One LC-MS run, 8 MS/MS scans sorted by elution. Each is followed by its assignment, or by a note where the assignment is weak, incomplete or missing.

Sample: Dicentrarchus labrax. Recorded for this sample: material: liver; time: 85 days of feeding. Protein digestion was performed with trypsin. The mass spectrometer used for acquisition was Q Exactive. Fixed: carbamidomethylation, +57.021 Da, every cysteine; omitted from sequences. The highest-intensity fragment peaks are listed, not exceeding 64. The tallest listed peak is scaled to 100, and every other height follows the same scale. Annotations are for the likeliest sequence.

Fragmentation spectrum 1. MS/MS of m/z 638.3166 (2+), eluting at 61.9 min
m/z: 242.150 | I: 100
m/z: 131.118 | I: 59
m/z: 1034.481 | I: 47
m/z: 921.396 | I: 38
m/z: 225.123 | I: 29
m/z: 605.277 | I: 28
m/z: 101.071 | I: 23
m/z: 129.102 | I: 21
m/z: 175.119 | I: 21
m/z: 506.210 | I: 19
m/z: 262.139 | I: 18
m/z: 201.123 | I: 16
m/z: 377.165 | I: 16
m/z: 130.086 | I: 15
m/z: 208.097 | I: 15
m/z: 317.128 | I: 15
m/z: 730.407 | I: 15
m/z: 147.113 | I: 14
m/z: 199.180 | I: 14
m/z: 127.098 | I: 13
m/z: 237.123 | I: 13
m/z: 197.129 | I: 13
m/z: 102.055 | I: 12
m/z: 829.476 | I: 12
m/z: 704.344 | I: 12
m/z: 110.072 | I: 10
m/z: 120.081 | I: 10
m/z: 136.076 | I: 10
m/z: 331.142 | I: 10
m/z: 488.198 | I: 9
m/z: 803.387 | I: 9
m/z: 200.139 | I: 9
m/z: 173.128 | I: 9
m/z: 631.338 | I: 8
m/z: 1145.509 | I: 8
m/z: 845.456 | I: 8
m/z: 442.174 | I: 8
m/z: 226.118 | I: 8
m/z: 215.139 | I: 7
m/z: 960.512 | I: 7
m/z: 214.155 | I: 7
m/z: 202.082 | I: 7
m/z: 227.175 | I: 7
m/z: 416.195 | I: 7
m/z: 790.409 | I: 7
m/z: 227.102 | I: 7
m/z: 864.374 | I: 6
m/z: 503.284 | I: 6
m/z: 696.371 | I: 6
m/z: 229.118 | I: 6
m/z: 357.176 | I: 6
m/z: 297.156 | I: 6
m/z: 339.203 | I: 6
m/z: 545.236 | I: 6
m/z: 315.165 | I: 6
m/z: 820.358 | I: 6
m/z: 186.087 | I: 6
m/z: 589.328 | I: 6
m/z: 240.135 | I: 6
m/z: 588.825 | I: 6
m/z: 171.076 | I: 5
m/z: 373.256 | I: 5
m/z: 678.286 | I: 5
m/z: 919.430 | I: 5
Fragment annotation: 147.113: y1 +K; 262.139: y2 +D; 377.165: y3 +D; 506.210: y4 +E; 605.277: y5 +V; 704.344: y6 +V; 864.374: y7 +C; 921.396: y8 +G; 1034.481: y9 +I; 242.150: b2 +LQ; 129.102: y1-H2O; 130.086: y1-NH3; 488.198: y4-H2O; 1145.509: y10-NH3; 225.123: b2-NH3; 214.155: a2; 201.123: internal-VE-CO; 229.118: internal-VE; 317.128: internal-GCV; 331.142: internal-IGC; 416.195: internal-GCVV; 101.071: immonium Q; 102.055: immonium E
Rank 1: LQIGCVVEDDK
Assignment confidence: 0.99
Next best: -
Bonds covered: 9 of 10

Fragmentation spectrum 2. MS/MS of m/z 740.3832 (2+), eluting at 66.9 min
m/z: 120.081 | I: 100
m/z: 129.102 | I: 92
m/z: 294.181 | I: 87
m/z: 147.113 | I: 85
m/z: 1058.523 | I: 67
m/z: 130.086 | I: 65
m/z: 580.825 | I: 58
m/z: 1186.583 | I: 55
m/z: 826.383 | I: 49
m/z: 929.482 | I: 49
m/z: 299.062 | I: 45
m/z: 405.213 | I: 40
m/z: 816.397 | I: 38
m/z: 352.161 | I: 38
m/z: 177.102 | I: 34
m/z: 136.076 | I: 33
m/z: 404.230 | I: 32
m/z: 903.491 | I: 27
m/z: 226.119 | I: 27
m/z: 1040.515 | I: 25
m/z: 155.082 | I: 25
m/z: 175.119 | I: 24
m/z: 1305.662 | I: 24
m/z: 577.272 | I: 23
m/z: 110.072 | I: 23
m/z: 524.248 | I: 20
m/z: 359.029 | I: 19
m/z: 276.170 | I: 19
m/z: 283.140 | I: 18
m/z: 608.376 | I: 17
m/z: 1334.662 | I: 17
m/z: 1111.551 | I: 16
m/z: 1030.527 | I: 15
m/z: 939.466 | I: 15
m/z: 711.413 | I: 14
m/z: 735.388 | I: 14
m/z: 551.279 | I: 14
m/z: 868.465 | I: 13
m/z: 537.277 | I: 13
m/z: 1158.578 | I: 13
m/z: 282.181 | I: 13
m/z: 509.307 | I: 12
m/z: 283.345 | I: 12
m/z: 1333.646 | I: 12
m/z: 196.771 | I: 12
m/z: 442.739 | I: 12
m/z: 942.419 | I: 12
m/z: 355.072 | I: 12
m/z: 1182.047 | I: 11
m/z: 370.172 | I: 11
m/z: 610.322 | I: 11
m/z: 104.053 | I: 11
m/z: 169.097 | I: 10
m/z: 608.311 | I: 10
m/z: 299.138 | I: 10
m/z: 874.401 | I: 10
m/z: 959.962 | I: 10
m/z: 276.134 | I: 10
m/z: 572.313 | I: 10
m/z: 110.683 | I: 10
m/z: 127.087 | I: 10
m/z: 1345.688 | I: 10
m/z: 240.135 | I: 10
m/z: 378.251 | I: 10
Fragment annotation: 147.113: y1 +K; 294.181: y2 +F; 551.279: y4 +EQ; 903.491: y8; 580.825: y10²⁺ +TR; 577.272: b5; 816.397: b8 +PAA; 929.482: b9 +L; 1058.523: b10 +E; 1186.583: b11 +Q; 1333.646: b12 +F; 129.102: y1-H2O; 130.086: y1-NH3; 276.170: y2-H2O; 404.230: y3-H2O; 405.213: y3-NH3; 572.313: y10-NH3²⁺; 1040.515: b10-H2O; 177.102: a2; 1030.527: a10; 1305.662: a12; 169.097: internal-PA; 240.135: internal-PAA; 276.134: internal-QF; 610.322: internal-PAALEQ; 120.081: immonium F
Rank 1: GFDTRPAALEQFK
Assignment confidence: 0.99
Next best: -
Bonds covered: 7 of 12

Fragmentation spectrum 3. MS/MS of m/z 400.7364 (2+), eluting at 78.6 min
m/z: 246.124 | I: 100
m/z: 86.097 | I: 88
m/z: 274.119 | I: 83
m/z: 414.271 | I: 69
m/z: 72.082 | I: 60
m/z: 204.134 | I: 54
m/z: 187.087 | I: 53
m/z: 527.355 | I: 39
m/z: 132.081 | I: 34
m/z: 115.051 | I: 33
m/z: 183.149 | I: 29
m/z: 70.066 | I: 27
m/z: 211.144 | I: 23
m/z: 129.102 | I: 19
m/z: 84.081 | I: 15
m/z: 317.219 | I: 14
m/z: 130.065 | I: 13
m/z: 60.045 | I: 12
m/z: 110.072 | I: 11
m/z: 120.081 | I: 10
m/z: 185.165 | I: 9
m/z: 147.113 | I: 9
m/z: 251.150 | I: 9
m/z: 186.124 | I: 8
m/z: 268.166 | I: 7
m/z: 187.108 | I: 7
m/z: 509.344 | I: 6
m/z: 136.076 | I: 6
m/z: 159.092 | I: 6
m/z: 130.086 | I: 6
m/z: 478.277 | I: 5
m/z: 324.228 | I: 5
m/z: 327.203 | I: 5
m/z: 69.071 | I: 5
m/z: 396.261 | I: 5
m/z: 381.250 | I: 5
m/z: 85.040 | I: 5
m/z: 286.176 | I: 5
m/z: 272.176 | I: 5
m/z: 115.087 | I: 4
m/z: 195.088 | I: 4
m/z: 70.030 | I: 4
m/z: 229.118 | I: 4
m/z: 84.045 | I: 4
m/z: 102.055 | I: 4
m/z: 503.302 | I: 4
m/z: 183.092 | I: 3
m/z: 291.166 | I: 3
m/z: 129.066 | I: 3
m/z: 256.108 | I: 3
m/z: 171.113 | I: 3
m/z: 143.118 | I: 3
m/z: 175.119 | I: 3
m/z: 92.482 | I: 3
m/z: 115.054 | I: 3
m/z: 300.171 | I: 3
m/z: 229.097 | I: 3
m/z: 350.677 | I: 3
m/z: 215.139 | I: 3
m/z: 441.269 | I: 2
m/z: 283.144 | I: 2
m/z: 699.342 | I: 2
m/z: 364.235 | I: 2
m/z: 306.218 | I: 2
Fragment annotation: 147.113: y1 +K; 204.134: y2 +G; 317.219: y3 +I; 414.271: y4 +P; 527.355: y5 +L; 274.119: b2 +SW; 129.102: y1-H2O; 130.086: y1-NH3; 186.124: y2-H2O; 187.108: y2-NH3; 396.261: y4-H2O; 256.108: b2-H2O; 60.045: a1; 246.124: a2; 143.118: internal-IG-CO; 171.113: internal-IG; 183.149: internal-LP-CO; 211.144: internal-LP; 268.166: internal-PIG; 272.176: internal-WL-CO; 300.171: internal-WL; 324.228: internal-LPI; 381.250: internal-LPIG; 70.066: immonium P; 84.081: immonium K-NH3; 86.097: immonium L/I; 159.092: immonium W
Rank 1: SWLPIGK
Assignment confidence: 0.99
Next best: -
Bonds covered: 5 of 6; Protein: START domain-containing protein 10 (stard10, A0A8P4GB44)

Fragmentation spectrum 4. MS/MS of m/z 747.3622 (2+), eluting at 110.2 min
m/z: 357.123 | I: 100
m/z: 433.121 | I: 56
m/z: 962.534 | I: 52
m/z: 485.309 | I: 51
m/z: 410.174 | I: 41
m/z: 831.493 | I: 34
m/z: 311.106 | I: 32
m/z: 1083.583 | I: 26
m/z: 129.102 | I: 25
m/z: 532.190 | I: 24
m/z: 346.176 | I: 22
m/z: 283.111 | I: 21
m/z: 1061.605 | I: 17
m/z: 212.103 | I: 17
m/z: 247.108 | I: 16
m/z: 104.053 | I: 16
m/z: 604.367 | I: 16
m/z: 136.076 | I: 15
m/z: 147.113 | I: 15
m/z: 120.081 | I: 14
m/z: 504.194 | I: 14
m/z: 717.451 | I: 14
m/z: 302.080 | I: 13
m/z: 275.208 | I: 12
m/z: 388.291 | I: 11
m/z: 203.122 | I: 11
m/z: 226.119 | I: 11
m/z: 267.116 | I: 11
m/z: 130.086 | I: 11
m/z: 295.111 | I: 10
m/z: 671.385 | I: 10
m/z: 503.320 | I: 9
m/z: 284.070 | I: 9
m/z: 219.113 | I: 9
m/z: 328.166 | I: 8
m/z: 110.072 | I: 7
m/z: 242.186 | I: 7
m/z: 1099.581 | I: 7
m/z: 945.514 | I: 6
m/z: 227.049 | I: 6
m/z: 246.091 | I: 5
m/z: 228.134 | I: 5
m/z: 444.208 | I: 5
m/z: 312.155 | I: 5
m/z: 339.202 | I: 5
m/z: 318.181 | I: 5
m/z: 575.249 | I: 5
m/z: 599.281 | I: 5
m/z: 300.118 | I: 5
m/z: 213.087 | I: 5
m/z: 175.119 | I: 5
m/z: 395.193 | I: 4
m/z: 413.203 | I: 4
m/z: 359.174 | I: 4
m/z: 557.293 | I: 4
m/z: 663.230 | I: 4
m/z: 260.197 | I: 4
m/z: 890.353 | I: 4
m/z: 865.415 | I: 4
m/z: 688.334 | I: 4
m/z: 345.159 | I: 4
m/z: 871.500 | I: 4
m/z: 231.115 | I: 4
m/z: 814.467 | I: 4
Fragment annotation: 147.113: y1 +K; 275.208: y2 +K; 604.367: y5 +VTE; 717.451: y6 +I; 831.493: y7 +N; 962.534: y8 +M; 532.190: b5; 663.230: b6 +M; 890.353: b8 +NI; 129.102: y1-H2O; 130.086: y1-NH3; 814.467: y7-NH3; 945.514: y8-NH3; 504.194: a5; 359.174: internal-MNI; 104.053: immonium M
Rank 1: EDSAEMNIVTEKK
Assignment confidence: 0.65
Next best: EDSAMENIVTEKK [0.10]

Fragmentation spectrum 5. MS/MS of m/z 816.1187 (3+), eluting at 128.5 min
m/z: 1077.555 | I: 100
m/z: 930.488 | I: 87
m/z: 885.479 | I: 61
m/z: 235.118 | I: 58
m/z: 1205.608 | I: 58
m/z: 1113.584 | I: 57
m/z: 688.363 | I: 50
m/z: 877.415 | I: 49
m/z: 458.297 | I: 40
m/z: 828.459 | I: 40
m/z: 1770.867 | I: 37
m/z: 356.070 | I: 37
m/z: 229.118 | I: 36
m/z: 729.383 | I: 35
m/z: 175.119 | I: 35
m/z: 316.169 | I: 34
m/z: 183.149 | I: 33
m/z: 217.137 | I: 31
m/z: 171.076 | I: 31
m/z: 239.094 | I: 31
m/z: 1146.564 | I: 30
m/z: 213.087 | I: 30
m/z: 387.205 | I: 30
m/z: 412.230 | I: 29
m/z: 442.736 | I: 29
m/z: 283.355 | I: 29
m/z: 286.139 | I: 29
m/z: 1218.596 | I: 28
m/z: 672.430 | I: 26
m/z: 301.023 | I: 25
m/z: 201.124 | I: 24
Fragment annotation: 175.119: y1 +R; 688.363: y6; 930.488: y8 +LE; 1077.555: y9 +F; 1205.608: y10 +Q; 235.118: b2 +HP
Rank 1: HPILLKDPDVLQFLESSELPR
Assignment confidence: 0.90
Next best: -
Bonds covered: 6 of 20; Protein: Sorting nexin-2 (snx2, A0A8C4H7C0)

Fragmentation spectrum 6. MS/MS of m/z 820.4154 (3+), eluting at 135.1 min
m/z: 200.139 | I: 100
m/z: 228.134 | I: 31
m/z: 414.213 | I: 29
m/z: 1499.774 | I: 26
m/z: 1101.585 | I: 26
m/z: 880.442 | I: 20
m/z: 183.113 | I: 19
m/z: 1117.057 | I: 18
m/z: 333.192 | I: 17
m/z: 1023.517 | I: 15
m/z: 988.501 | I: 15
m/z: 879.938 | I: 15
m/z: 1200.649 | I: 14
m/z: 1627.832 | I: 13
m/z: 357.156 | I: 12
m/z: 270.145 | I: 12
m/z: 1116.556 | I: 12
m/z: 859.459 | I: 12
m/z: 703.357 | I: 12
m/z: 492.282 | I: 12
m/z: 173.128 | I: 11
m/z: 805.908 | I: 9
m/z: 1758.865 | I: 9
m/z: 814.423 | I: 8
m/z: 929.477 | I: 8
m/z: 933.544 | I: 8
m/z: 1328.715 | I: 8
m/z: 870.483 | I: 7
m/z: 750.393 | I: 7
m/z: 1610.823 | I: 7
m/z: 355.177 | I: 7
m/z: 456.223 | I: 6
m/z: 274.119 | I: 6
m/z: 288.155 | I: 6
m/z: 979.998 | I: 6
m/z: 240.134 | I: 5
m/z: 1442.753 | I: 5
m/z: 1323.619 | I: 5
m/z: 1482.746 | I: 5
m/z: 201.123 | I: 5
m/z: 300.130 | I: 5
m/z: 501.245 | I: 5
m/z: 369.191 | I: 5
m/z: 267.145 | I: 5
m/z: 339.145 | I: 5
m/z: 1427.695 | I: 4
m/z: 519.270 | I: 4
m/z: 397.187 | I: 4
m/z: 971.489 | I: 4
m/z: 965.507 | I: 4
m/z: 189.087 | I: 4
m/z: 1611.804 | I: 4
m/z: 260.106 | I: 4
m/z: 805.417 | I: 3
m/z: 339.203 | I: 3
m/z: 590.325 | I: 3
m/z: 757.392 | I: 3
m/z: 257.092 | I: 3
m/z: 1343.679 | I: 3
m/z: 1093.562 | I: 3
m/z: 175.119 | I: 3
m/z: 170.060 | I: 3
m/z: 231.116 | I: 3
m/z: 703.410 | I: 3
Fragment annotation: 333.192: y2 +WK; 519.270: y3 +W; 703.357: y5 +PS; 859.459: y6 +R; 988.501: y7 +E; 1101.585: y8 +L; 1200.649: y9 +V; 1328.715: y10 +Q; 1442.753: y11 +N; 1499.774: y12 +G; 750.393: y12²⁺; 1627.832: y13 +Q; 814.423: y13²⁺; 1758.865: y14 +M; 879.938: y14²⁺; 929.477: y15²⁺ +V; 979.998: y16²⁺ +T; 1023.517: y17²⁺ +S; 1116.556: y18²⁺ +W; 228.134: b2 +NL; 414.213: b3 +W; 501.245: b4 +S; 1482.746: y12-NH3; 1610.823: y13-NH3; 805.417: y13-H2O²⁺; 805.908: y13-NH3²⁺; 397.187: b3-NH3; 200.139: a2; 173.128: internal-TV-CO; 183.113: internal-TV-H2O; 189.087: internal-ST; 201.123: internal-TV; 231.116: internal-VM; 260.106: internal-MQ; 270.145: internal-STV-H2O; 274.119: internal-WS; 288.155: internal-STV; 300.130: internal-QGN; 880.442: y14²⁺ M+1; 1117.057: y18²⁺ M+1
Rank 1: NLWSTVMQGNQVLERPSWWK
Assignment confidence: 0.99
Next best: -
Bonds covered: 16 of 19

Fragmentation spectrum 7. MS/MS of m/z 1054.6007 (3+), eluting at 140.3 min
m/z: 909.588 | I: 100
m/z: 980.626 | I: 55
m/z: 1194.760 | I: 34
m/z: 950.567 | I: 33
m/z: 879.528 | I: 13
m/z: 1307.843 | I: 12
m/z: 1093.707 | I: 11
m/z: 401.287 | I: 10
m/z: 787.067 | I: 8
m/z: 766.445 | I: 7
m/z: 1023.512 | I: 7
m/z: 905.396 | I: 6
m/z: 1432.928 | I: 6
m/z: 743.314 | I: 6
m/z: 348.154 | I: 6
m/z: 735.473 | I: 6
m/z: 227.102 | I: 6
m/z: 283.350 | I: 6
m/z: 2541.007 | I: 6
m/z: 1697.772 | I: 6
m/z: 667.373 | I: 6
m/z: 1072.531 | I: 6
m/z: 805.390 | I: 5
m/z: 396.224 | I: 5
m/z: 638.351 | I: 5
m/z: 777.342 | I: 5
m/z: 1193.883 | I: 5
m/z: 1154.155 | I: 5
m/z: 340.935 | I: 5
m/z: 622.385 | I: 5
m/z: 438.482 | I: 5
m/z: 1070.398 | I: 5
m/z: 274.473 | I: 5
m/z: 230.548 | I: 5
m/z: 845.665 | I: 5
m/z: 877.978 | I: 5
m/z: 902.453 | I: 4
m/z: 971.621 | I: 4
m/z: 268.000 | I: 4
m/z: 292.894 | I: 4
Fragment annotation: 401.287: y3 +LIR; 909.588: y8; 980.626: y9 +A; 1093.707: y10 +L; 1194.760: y11 +T; 1307.843: y12 +L; 667.373: b6; 766.445: b7 +V; 879.528: b8 +I; 950.567: b9 +A; 227.102: internal-PE; 348.154: internal-PYS; 396.224: internal-PGQL; 638.351: internal-PEIAQV
Rank 1: KPEIAQVIAPYSATGAEQLTLAPGQLILIR
Assignment confidence: 0.90
Next best: -
Bonds covered: 10 of 29; Protein: Intersectin-1 (itsn1, A0A8C4GZX9)

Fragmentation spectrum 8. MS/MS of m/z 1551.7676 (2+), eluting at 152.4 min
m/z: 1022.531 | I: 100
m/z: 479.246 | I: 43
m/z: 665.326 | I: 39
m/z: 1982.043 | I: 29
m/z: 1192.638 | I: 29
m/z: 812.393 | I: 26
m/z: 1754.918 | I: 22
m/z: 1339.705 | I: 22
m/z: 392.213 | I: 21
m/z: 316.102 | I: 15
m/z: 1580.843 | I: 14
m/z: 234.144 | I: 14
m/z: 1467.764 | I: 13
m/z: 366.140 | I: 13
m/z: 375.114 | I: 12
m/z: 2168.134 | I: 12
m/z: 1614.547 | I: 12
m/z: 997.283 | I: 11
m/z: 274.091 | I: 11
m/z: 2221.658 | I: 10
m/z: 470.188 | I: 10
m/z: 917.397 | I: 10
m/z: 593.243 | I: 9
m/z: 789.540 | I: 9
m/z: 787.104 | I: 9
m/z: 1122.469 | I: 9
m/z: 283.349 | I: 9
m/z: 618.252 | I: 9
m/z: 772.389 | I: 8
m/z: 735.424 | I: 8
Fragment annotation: 234.144: y2 +SK; 392.213: y4 +SA; 479.246: y5 +S; 665.326: y6 +W; 812.393: y7 +F; 1022.531: y9 +PL; 1192.638: y11 +GL; 1339.705: y12 +F; 1467.764: y13 +Q; 1580.843: y14 +L; 1754.918: y16 +SS; 1982.043: y19 +GGI; 2168.134: y20 +W; 470.188: b5-H2O; 917.397: b9-H2O; 375.114: internal-DSGD
Rank 1: LDSGDFTQAWGGISSLQFGLPLFWSSASK
Assignment confidence: 0.90
Next best: -
Bonds covered: 13 of 28; Protein: allantoinase (zgc:103559, A0A8P4GI96)